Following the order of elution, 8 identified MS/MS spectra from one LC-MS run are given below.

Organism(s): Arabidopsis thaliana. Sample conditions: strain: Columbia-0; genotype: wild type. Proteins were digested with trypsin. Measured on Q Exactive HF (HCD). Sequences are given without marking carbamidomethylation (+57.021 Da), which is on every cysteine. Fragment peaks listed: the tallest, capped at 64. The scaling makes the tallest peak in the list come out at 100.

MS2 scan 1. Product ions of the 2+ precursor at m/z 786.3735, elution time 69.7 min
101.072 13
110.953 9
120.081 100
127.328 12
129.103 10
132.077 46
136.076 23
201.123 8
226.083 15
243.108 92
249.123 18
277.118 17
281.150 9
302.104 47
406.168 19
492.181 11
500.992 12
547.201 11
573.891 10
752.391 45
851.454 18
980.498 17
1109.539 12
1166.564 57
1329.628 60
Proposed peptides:
1. NQYGEEVYSEVVR: confident
PTMs: none
Calculated monoisotopic mass: 1570.7264 Da
Bond coverage: 6 of 12
Observed mass: 1570.732 Da
Explained peaks:
m/z 101.072: imm. Q
m/z 136.076: imm. Y
m/z 226.083: b2-NH3
m/z 243.108: b2
m/z 406.168: b3
m/z 752.391: y6
m/z 851.454: y7
m/z 980.498: y8
m/z 1109.539: y9
m/z 1166.564: y10
m/z 1329.628: y11

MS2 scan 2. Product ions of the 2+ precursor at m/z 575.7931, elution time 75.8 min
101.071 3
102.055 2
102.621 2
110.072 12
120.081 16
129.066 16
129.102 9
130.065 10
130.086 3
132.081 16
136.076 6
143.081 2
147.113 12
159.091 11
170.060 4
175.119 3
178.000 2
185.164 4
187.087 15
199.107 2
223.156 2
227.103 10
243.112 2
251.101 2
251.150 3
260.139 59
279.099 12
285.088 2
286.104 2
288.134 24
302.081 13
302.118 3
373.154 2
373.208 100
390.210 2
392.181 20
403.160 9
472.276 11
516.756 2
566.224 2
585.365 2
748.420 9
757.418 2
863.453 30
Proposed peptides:
1. TWDYLVPEK: confident
PTMs: none
Calculated monoisotopic mass: 1149.5706 Da
Bond coverage: 6 of 8
Organism: Arabidopsis thaliana
Observed mass: 1149.572 Da
Explained peaks:
m/z 102.055: imm. E
m/z 129.102: y1-H2O
m/z 130.086: y1-NH3
m/z 136.076: imm. Y
m/z 147.113: y1
m/z 159.091: imm. W
m/z 199.107: internal PE-CO
m/z 227.103: internal PE
m/z 251.101: internal DY-CO
m/z 260.139: a2
m/z 279.099: internal DY
m/z 288.134: b2
m/z 373.208: y3
m/z 392.181: internal DYL
m/z 403.160: b3
m/z 472.276: y4
m/z 516.756: y8-NH3^2
m/z 566.224: b4
m/z 585.365: y5
m/z 748.420: y6
m/z 863.453: y7

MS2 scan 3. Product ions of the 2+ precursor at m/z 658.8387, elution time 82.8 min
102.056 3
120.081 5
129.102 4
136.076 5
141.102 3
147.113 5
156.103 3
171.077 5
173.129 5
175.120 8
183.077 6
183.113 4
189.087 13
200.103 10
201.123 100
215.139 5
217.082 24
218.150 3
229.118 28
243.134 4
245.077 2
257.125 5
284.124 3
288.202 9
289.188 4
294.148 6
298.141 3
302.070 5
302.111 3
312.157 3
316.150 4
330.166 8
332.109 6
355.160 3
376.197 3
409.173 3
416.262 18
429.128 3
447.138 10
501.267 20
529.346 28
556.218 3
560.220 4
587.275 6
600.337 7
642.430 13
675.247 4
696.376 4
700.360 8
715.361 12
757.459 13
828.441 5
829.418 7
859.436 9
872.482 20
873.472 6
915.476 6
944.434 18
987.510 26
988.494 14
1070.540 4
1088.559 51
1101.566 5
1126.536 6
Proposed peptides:
1. DITDDDIIQLR: confident
PTMs: none
Calculated monoisotopic mass: 1315.6620 Da
Bond coverage: 9 of 10
Observed mass: 1315.663 Da
Explained peaks:
m/z 175.120: y1
m/z 189.087: internal TD-CO
m/z 201.123: a2
m/z 215.139: internal IT
m/z 217.082: internal TD
m/z 229.118: b2
m/z 288.202: y2
m/z 312.157: b3-H2O
m/z 330.166: b3
m/z 332.109: internal TDD
m/z 416.262: y3
m/z 447.138: internal TDDD
m/z 529.346: y4
m/z 560.220: b5
m/z 642.430: y5
m/z 675.247: b6
m/z 757.459: y6
m/z 872.482: y7
m/z 987.510: y8
m/z 1070.540: y9-H2O
m/z 1088.559: y9

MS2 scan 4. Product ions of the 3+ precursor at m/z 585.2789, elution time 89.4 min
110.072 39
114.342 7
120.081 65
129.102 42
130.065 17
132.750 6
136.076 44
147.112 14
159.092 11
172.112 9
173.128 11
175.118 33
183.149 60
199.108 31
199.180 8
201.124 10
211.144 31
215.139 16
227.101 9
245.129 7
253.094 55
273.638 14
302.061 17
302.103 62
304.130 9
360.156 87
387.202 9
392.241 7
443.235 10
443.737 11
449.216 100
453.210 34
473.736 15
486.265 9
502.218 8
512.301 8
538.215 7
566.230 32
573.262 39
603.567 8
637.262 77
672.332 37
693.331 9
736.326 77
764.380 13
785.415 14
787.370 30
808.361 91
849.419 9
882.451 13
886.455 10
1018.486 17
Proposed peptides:
1. HDPVPFDPLVADM(ox)ER: confident
PTMs: oxidation on M13
Calculated monoisotopic mass: 1752.8141 Da
Bond coverage: 10 of 14
Observed mass: 1752.815 Da
Explained peaks:
m/z 110.072: imm. H
m/z 120.081: imm. F
m/z 175.118: y1
m/z 183.149: internal PL-CO
m/z 211.144: internal PL
m/z 245.129: internal PF
m/z 253.094: b2
m/z 273.638: b5^2
m/z 360.156: y6-NH3^2
m/z 449.216: b4
m/z 453.210: b8^2
m/z 473.736: y8^2
m/z 566.230: y4
m/z 573.262: y5-CH4SO
m/z 637.262: y5
m/z 672.332: y6-CH4SO
m/z 693.331: b6
m/z 736.326: y6
m/z 785.415: y7-CH4SO
m/z 808.361: b7
m/z 849.419: y7
m/z 1018.486: b9

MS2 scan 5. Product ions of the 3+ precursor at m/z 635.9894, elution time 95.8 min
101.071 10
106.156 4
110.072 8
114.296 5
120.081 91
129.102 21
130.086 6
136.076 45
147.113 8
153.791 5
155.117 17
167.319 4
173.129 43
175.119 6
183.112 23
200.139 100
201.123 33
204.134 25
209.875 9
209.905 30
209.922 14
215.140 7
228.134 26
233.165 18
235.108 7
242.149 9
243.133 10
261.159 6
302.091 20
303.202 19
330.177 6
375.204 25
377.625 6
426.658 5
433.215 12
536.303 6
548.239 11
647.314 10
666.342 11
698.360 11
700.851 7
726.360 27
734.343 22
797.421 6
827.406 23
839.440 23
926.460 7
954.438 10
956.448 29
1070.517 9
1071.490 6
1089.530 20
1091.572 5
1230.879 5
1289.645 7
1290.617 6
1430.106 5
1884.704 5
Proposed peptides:
1. HVNFVELLGYSVDGNSR: confident
PTMs: none
Calculated monoisotopic mass: 1904.9381 Da
Bond coverage: 8 of 16
Organism: Arabidopsis thaliana
Observed mass: 1904.946 Da
Explained peaks:
m/z 110.072: imm. H
m/z 120.081: imm. F
m/z 136.076: imm. Y
m/z 175.119: y1
m/z 433.215: y4
m/z 548.239: y5
m/z 647.314: y6
m/z 698.360: a6
m/z 726.360: b6
m/z 734.343: y7
m/z 839.440: b7
m/z 954.438: y9

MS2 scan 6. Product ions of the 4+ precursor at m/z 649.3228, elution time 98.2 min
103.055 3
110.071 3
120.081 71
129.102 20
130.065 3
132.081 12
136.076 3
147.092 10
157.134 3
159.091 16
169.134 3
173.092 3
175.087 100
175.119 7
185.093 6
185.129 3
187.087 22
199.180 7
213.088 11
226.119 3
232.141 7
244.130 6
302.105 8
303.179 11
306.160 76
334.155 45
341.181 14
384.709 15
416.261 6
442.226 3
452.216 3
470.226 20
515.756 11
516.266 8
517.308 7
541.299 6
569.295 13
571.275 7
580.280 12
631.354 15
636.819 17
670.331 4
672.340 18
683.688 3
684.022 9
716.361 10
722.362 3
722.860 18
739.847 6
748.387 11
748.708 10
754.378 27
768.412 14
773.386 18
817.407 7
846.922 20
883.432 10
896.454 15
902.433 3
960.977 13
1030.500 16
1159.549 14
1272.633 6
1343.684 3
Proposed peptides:
1. FWPDKEVFTTAIEFDHNTIAGR: confident
PTMs: none
Calculated monoisotopic mass: 2593.2601 Da
Bond coverage: 19 of 21
Observed mass: 2593.262 Da
Explained peaks:
m/z 110.071: imm. H
m/z 120.081: imm. F
m/z 157.134: internal AI-CO
m/z 159.091: imm. W
m/z 173.092: internal TA
m/z 175.119: y1
m/z 185.093: internal PD-CO
m/z 185.129: internal AI
m/z 213.088: internal PD
m/z 232.141: y2
m/z 244.130: internal DK
m/z 303.179: y3
m/z 306.160: a2
m/z 334.155: b2
m/z 341.181: internal PDK
m/z 384.709: y7^2
m/z 416.261: y4
m/z 442.226: y8^2
m/z 470.226: internal PDKE
m/z 515.756: y9^2
m/z 517.308: y5
m/z 569.295: internal PDKEV
m/z 571.275: y10-H2O^2
m/z 580.280: y10^2
m/z 631.354: y6
m/z 636.819: y11^2
m/z 672.340: y12^2
m/z 683.688: y18^3
m/z 716.361: internal PDKEVF
m/z 722.860: y13^2
m/z 754.378: y20^3
m/z 768.412: y7
m/z 773.386: y14^2
m/z 846.922: y15^2
m/z 883.432: y8
m/z 896.454: y16^2
m/z 902.433: b7
m/z 960.977: y17^2
m/z 1030.500: y9
m/z 1159.549: y10
m/z 1272.633: y11
m/z 1343.684: y12

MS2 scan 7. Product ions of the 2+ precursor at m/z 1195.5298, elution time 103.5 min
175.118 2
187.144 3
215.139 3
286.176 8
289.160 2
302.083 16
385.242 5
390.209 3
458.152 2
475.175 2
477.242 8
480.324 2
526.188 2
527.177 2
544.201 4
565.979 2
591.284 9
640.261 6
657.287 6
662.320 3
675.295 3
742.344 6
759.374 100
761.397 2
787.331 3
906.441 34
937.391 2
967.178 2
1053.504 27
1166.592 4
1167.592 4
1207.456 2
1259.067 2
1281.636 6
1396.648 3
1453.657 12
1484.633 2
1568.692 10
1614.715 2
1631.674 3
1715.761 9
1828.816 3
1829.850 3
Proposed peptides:
1. DSTNGSLFDGDDIFFPANSTNR: confident
PTMs: none
Calculated monoisotopic mass: 2389.0458 Da
Bond coverage: 17 of 21
Observed mass: 2389.045 Da
Explained peaks:
m/z 175.118: y1
m/z 289.160: y2
m/z 390.209: y3
m/z 458.152: b5-NH3
m/z 475.175: b5
m/z 477.242: y4
m/z 544.201: b6-H2O
m/z 591.284: y5
m/z 657.287: b7-H2O
m/z 662.320: y6
m/z 675.295: b7
m/z 742.344: y7-NH3
m/z 759.374: y7
m/z 906.441: y8
m/z 937.391: b9
m/z 1053.504: y9
m/z 1166.592: y10
m/z 1167.592: y10 isotope
m/z 1207.456: b12-NH3
m/z 1281.636: y11
m/z 1396.648: y12
m/z 1453.657: y13
m/z 1484.633: b14
m/z 1568.692: y14
m/z 1631.674: b15
m/z 1715.761: y15
m/z 1828.816: y16

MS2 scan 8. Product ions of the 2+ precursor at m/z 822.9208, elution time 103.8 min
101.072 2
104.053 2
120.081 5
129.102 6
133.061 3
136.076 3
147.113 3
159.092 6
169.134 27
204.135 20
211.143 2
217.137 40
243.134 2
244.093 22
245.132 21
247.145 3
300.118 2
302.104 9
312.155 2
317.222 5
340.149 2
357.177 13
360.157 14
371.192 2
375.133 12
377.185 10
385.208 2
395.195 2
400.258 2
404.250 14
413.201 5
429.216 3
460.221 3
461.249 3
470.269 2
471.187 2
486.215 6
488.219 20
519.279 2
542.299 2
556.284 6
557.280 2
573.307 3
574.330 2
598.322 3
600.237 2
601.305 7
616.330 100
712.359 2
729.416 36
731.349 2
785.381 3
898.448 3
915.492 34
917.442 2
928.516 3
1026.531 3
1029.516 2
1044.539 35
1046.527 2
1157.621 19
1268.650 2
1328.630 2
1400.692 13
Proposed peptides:
1. LMDQLEWLPDSLGK: confident
PTMs: none
Calculated monoisotopic mass: 1643.8229 Da
Bond coverage: 12 of 13
Observed mass: 1643.827 Da
Explained peaks:
m/z 101.072: imm. Q
m/z 104.053: imm. M
m/z 129.102: y1-H2O
m/z 147.113: y1
m/z 159.092: imm. W
m/z 204.135: y2
m/z 211.143: internal LP
m/z 217.137: a2
m/z 243.134: internal LE
m/z 244.093: internal DQ
m/z 245.132: b2
m/z 300.118: internal PDS
m/z 317.222: y3
m/z 357.177: internal DQL
m/z 360.157: b3
m/z 371.192: internal QLE
m/z 375.133: internal MDQ
m/z 404.250: y4
m/z 413.201: internal LPDS
m/z 429.216: internal LEW
m/z 460.221: a4
m/z 471.187: b4-NH3
m/z 488.219: b4
m/z 519.279: y5
m/z 542.299: internal LEWL
m/z 573.307: a5
m/z 598.322: y6-H2O
m/z 601.305: b5
m/z 616.330: y6
m/z 729.416: y7
m/z 915.492: y8
m/z 1026.531: y9-H2O
m/z 1029.516: b8
m/z 1044.539: y9
m/z 1157.621: y10
m/z 1268.650: y11-NH3
m/z 1328.630: b11
m/z 1400.692: y12